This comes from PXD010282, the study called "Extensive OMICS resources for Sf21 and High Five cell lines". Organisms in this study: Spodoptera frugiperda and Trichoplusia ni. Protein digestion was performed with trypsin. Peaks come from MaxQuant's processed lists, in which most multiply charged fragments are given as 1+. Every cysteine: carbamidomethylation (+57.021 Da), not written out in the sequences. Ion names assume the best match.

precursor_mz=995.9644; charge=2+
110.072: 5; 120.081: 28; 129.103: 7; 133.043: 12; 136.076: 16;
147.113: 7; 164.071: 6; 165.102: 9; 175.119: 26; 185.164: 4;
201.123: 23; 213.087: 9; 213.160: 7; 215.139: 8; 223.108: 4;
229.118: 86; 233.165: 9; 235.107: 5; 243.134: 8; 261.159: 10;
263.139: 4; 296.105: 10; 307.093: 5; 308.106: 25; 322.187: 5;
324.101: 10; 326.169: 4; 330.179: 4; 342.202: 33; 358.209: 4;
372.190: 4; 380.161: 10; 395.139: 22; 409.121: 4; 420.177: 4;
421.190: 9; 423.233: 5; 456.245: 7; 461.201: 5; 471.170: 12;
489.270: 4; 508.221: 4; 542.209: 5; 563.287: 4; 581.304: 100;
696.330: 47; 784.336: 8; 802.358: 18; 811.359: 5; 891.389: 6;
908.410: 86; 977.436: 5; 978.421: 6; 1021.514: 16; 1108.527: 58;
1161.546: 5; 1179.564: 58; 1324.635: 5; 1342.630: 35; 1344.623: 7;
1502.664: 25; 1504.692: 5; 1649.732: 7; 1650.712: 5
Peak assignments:
| m/z | ion |
|---|---|
| 175.119 | y1+ |
| 322.187 | y2+ |
| 423.233 | y3+ |
| 581.304 | y5+ |
| 696.330 | y6+ |
| 811.359 | y7+ |
| 908.410 | y8+ |
| 1108.527 | y10+ |
| 1179.564 | y11+ |
| 1342.630 | y12+ |
| 1502.664 | y13+ |
| 1649.732 | y14+ |
| 229.118 | b2+ |
| 342.202 | b3+ |
| 489.270 | b4+ |
| 891.389 | y8-NH3+ |
| 977.436 | y9-H2O+ |
| 978.421 | y9-NH3+ |
| 1161.546 | y11-H2O+ |
| 201.123 | a2+ |
| 213.087 | PD internal |
| 215.139 | EI-CO internal |
| 233.165 | IF-CO internal |
| 235.107 | YA internal |
| 243.134 | EI internal |
| 261.159 | IF internal |
| 296.105 | CY-CO internal |
| 308.106 | FC internal |
| 324.101 | CY internal |
| 395.139 | CYA internal |
| 421.190 | IFC internal |
| 471.170 | FCY internal |
| 508.221 | CYAL internal |
| 542.209 | FCYA internal |
| 120.081 | F immonium |
| 133.043 | C(cam) immonium |
| 136.076 | Y immonium |
Suggested sequence: VEIFCYALSPDDGTTFR [secure, 99%]
Chemical formula: C89H131N21O29S; Calculated mass: 1989.9142 Da; Matched intensity: 83%; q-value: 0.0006